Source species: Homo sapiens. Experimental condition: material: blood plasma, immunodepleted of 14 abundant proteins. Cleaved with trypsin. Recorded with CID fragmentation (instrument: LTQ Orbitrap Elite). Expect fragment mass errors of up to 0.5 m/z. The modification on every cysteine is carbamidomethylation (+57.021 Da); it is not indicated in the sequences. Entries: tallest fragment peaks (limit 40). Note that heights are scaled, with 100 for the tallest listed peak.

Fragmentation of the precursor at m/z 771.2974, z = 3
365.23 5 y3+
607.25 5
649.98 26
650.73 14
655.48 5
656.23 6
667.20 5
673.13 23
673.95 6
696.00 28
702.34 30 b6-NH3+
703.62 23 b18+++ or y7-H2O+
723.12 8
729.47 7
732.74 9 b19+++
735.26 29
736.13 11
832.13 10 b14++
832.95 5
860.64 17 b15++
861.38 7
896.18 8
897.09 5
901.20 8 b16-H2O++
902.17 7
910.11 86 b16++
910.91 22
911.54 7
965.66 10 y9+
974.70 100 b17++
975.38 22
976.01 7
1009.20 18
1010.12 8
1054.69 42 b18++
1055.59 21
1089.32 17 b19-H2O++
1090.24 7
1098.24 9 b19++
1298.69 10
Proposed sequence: NSWGHHDCSHEEDAGVECSV
Conf.: 90%
Modifications: only the fixed ones; Calculated monoisotopic mass: 2310.8655 Da; Error: +2.1 ppm; Share of listed intensity explained: 53%; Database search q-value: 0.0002; Protein: Macrophage receptor MARCO (MARCO, Q9UEW3); Protein positions: 501-520; Observed mass: 2310.870 Da; Order not fixed by the main ion series: N1-E11, E12-A14